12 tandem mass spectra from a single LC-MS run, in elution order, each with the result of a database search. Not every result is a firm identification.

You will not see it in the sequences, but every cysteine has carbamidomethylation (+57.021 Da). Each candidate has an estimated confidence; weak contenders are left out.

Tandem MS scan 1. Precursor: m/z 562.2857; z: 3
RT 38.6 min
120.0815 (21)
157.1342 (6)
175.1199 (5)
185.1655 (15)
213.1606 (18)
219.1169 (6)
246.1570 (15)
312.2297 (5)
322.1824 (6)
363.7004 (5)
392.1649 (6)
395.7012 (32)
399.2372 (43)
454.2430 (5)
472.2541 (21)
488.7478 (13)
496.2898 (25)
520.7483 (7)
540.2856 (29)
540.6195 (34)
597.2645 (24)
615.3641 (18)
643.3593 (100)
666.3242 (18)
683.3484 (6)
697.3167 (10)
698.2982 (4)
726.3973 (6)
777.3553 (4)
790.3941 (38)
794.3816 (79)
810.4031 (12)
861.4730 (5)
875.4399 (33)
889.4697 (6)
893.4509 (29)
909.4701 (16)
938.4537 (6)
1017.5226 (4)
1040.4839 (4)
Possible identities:
1) RLEPFMVQ[+0.9840]PNPEAR (50%)
2) RLEPFMVQPNPEAR isolated at M+1 (40%)
Deamidation and a 13C precursor both add about 1 Da.
Peak annotations (best match): y1 (175.1199), y2 (246.1570), y4 (472.2541), y6 (683.3484), b3 (399.2372), b4 (496.2898), b5 (643.3593), b5++ (322.1824), y4-H2O (454.2430), y6-NH3 (666.3242), y7-H2O (794.3816), y8-H2O (893.4509), a5 (615.3641), F immonium (120.0815)

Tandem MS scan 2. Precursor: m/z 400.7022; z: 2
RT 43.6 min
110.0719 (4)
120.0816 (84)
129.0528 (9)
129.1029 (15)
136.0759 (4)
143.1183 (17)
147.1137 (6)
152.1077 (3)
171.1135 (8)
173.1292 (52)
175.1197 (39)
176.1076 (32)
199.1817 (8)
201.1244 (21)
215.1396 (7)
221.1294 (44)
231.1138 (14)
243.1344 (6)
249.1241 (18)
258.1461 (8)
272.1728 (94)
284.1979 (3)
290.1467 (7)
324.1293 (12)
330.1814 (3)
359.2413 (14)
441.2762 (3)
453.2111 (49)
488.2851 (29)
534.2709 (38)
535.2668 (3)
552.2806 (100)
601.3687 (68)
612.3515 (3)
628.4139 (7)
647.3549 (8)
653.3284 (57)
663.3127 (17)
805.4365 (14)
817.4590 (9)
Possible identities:
1) FTVYDR (99%)
Peak annotations: y1 (175.1197), y2 (290.1467), y3 (453.2111), y4 (552.2806), y5 (653.3284), b2 (249.1241), y4-H2O (534.2709), b2-H2O (231.1138), b3-H2O (330.1814), a2 (221.1294), internal TV-CO (173.1292), internal TV (201.1244), F immonium (120.0816), Y immonium (136.0759)

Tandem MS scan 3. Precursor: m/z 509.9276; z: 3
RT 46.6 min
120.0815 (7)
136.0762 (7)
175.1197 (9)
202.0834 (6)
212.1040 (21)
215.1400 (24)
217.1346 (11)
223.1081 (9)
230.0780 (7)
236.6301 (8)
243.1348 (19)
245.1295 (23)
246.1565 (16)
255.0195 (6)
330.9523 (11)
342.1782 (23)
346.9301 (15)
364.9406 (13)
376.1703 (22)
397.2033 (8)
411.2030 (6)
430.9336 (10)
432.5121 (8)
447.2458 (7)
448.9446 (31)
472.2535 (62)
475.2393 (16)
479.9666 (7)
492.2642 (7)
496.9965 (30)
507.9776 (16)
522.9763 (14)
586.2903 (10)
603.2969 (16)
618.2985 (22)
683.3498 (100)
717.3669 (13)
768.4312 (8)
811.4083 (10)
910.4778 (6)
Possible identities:
1) LEPFMVQPNPEAR (99%)
Peak annotations: y1 (175.1197), y2 (246.1565), y4 (472.2535), y4++ (236.6301), y6 (683.3498), y6++ (342.1782), y7 (811.4083), y8 (910.4778), b2 (243.1348), b5 (618.2985), b6 (717.3669), y7-H2O++ (397.2033), a2 (215.1400), internal PN (212.1040), internal PF-CO (217.1346), internal PF (245.1295), internal PFM (376.1703), internal PFMV (475.2393), internal PFMVQ (603.2969), F immonium (120.0815)

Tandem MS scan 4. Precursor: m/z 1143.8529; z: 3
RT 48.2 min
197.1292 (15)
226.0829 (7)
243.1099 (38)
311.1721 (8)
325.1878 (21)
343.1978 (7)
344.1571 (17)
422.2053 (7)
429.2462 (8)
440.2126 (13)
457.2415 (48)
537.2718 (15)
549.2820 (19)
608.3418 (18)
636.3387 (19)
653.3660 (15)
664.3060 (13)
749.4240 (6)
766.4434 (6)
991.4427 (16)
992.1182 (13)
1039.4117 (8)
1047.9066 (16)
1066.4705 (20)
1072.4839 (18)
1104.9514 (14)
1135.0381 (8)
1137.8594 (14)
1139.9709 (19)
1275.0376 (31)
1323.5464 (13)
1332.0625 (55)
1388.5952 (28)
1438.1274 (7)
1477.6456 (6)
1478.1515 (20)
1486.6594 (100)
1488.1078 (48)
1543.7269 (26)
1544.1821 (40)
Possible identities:
1) ITQNPVINGNVALSDGHNTAEEDMEDDTSWR isolated at M+1 (90%)
Peak annotations: y4 (549.2820), y5 (664.3060), y8 (1039.4117), y18++ (1047.9066), y20++ (1139.9709), y23++ (1275.0376), y24++ (1332.0625), y25++ (1388.5952), y26++ (1438.1274), y27++ (1486.6594), b3 (343.1978), b4 (457.2415), b6 (653.3660), b7 (766.4434), y24-NH3++ (1323.5464), y27-H2O++ (1477.6456), y27-NH3++ (1478.1515), b2-H2O (197.1292), b3-H2O (325.1878), b4-NH3 (440.2126), b5-NH3 (537.2718), b6-NH3 (636.3387), b7-NH3 (749.4240), a4 (429.2462), p-NH3+++ (1137.8594), internal QN (243.1099), internal NPV (311.1721), internal TQN (344.1571)

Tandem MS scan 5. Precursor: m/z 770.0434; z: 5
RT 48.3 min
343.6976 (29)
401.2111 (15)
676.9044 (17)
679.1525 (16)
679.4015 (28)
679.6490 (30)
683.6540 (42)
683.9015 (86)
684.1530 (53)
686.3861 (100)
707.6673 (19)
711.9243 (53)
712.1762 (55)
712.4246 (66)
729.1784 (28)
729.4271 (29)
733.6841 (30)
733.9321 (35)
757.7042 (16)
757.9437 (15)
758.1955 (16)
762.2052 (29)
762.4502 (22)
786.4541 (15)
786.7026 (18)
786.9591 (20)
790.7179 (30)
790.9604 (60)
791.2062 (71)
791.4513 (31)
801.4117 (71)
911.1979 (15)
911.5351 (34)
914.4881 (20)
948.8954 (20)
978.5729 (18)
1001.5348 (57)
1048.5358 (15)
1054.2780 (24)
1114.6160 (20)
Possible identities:
1) EENQKIFLLAARKRKKSKTANYLISIDPVDLSR isolated at M+1 (50%)
Peak annotations: y6 (686.3861), y6++ (343.6976), y7 (801.4117), y7++ (401.2111), y8 (914.4881), y9 (1001.5348), y10 (1114.6160), b23+++ (911.1979), b24+++ (948.8954), b13-H2O++ (762.4502), b23+++ iso1 (911.5351)

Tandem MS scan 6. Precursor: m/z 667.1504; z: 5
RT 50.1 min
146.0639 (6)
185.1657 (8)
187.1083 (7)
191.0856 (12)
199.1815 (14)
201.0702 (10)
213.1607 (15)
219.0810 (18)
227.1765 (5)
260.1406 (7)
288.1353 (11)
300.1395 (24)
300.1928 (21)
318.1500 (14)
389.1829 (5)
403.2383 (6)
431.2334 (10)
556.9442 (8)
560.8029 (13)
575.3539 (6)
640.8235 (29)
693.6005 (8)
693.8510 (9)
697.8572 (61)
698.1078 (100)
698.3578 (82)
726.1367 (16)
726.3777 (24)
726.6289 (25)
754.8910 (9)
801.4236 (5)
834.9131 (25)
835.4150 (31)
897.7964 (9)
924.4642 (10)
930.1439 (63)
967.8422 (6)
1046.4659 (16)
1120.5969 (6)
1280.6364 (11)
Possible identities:
1) MSVIIPGMTLNHKQIPYQPQNNHDSLLSR (90%)
Peak annotations: y5 (575.3539), y11 (1280.6364), y11++ (640.8235), y14++ (834.9131), y14+++ (556.9442), y20+++ (801.4236), y23+++ (897.7964), y24+++ (930.1439), y25+++ (967.8422), b2 (219.0810), b3 (318.1500), b4 (431.2334), y8-NH3 (924.4642), b2-H2O (201.0702), b3-H2O (300.1395), a2 (191.0856), a4 (403.2383), internal SVI (300.1928), internal PYQ (389.1829), y14++ iso1 (835.4150)

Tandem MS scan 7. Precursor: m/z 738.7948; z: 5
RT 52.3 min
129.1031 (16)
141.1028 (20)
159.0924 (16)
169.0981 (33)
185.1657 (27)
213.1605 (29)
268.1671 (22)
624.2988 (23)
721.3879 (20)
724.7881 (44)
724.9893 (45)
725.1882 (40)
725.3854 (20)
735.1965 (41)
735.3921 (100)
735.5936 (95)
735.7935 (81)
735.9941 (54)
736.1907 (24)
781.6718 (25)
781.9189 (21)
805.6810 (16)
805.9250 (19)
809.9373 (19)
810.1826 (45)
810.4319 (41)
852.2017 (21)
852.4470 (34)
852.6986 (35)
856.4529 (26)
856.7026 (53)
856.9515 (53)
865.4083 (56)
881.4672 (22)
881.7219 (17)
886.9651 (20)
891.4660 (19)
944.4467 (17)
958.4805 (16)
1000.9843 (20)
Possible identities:
1) APVWNSDTQSYVLNFRGRVTQASVKNFQIVHK (60%)
Peak annotations: b2 (169.0981), b3 (268.1671), y1-H2O (129.1031), a2 (141.1028), p-H2O^5 (735.1965), p-NH3^5 (735.3921), W immonium (159.0924), p-NH3^5 iso1 (735.5936), p-NH3^5 iso2 (735.7935), p-NH3^5 iso3 (735.9941)

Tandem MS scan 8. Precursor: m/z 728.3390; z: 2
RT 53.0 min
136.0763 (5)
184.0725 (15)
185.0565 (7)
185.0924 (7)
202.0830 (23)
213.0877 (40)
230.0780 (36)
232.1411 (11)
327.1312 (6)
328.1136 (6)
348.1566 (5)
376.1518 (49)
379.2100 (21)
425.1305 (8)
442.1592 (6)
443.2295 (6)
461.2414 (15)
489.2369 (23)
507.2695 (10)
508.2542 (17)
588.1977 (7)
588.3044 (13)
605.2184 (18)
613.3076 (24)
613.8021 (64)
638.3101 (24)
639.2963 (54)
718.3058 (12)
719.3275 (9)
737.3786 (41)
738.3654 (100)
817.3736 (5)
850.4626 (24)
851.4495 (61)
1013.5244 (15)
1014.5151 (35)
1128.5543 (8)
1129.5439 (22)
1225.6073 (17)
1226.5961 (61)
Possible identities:
1) NDPDYIVMQ[+0.9840]FGR (90%)
Peak annotations: y2 (232.1411), y3 (379.2100), y4 (508.2542), y5 (639.2963), y6 (738.3654), y7 (851.4495), y8 (1014.5151), y9 (1129.5439), y10 (1226.5961), y10++ (613.8021), b2 (230.0780), b3 (327.1312), b4 (442.1592), b5 (605.2184), b6 (718.3058), b7 (817.3736), b4-NH3 (425.1305), b5-NH3 (588.1977), a2 (202.0830), p-H2O++ (719.3275), internal DP-CO (185.0924), internal DP (213.0877), internal DPD (328.1136), internal PDY (376.1518), internal PDYI (489.2369), internal YIVM (507.2695), internal PDYIV (588.3044), Y immonium (136.0763)

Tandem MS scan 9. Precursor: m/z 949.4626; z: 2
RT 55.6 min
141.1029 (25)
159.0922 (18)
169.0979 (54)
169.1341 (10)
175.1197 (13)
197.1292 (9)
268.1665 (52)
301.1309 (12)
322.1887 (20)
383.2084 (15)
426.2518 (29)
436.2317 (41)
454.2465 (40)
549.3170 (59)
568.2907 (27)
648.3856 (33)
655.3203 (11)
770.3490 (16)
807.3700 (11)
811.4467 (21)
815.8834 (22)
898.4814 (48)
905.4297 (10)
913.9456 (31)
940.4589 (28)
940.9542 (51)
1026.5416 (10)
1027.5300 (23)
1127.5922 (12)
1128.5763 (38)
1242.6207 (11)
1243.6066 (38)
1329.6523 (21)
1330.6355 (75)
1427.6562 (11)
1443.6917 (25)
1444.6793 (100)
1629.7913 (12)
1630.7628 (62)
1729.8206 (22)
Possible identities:
1) APVWNSDTQ[+0.9840]SYVLNFR (99%)
Peak annotations: y1 (175.1197), y2 (322.1887), y3 (436.2317), y4 (549.3170), y5 (648.3856), y6 (811.4467), y7 (898.4814), y8 (1027.5300), y9 (1128.5763), y10 (1243.6066), y11 (1330.6355), y12 (1444.6793), y13 (1630.7628), y13++ (815.8834), y14 (1729.8206), y15++ (913.9456), b2 (169.0979), b3 (268.1665), b4 (454.2465), b5 (568.2907), b6 (655.3203), b7 (770.3490), y12-NH3 (1427.6562), y13-NH3++ (807.3700), y15-NH3++ (905.4297), a2 (141.1029), a4 (426.2518), p-H2O++ (940.4589), p-NH3++ (940.9542), internal PV-CO (169.1341), internal PV (197.1292), internal WN (301.1309), internal PVW (383.2084), W immonium (159.0922)

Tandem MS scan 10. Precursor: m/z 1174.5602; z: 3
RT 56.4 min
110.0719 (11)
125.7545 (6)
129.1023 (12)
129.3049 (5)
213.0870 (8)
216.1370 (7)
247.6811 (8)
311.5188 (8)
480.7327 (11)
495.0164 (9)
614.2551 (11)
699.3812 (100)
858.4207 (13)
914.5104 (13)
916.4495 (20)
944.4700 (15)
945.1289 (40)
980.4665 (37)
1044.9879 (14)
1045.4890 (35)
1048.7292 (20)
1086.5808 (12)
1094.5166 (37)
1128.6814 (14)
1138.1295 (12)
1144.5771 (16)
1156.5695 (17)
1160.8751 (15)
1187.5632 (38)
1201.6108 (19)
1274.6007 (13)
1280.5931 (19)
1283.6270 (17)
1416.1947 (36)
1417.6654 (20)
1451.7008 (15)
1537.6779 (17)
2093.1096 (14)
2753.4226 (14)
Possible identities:
1) [+42.0106]-PDEVHAPSVSSSVVEEDAENTVDTASKPGLQER (90%)
Peak annotations: y6 (699.3812), y8 (914.5104), y10 (1086.5808), y11 (1201.6108), y16++ (858.4207), y18++ (980.4665), y19++ (1044.9879), y20++ (1094.5166), y22++ (1187.5632), y24++ (1274.6007), y27++ (1416.1947), y28++ (1451.7008), H immonium (110.0719)

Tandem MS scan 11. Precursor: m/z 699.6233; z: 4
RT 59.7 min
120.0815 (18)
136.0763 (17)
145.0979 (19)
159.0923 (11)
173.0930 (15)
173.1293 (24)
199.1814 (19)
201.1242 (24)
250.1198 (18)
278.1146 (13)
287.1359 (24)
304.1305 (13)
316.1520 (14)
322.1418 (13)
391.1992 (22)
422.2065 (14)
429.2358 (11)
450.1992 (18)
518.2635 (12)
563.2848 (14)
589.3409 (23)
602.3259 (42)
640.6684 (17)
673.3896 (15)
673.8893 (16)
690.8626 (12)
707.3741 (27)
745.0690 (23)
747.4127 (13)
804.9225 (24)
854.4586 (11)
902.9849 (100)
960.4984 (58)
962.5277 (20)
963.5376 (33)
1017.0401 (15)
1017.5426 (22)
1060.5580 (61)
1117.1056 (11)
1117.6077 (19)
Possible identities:
1) TANYLISIDPVDLSREGESYVGKLR (99%)
Peak annotations: y12++ (690.8626), y13++ (747.4127), y14++ (804.9225), y15++ (854.4586), y16++ (902.9849), y16+++ (602.3259), y17++ (960.4984), y17+++ (640.6684), y18++ (1017.0401), y19++ (1060.5580), y19+++ (707.3741), y20++ (1117.1056), y20+++ (745.0690), b2 (173.0930), b3 (287.1359), b4 (450.1992), b5 (563.2848), a2 (145.0979), a4 (422.2065), internal IS-CO (173.1293), internal IS (201.1242), internal NY-CO (250.1198), internal NY (278.1146), internal SID (316.1520), internal NYL (391.1992), internal ISID (429.2358), Y immonium (136.0763), y18++ iso1 (1017.5426), y20++ iso1 (1117.6077)

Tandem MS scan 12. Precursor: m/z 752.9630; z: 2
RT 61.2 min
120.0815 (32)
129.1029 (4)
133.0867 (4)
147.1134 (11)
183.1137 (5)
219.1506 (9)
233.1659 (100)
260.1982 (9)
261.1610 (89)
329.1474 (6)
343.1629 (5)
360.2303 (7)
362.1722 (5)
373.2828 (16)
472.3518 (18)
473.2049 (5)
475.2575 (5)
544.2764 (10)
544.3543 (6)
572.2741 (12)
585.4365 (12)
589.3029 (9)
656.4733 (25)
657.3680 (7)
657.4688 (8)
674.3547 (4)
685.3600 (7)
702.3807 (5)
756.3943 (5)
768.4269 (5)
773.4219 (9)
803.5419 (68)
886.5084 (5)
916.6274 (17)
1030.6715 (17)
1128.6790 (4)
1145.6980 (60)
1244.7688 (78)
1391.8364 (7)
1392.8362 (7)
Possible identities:
1) IFVDNLFAIVLLK (99%)
Peak annotations: y1 (147.1134), y2 (260.1982), y3 (373.2828), y4 (472.3518), y5 (585.4365), y6 (656.4733), y7 (803.5419), y8 (916.6274), y9 (1030.6715), y10 (1145.6980), y11 (1244.7688), y12 (1391.8364), b2 (261.1610), b3 (360.2303), b4 (475.2575), b5 (589.3029), b6 (702.3807), y1-H2O (129.1029), y10-NH3 (1128.6790), b5-NH3 (572.2741), b6-NH3 (685.3600), a2 (233.1659), internal VDN (329.1474), internal DNL (343.1629), internal FVD (362.1722), F immonium (120.0815), y12 iso1 (1392.8362)

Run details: This sample is of Homo sapiens origin. Digestion protease: trypsin. Fragment ions were generated by HCD.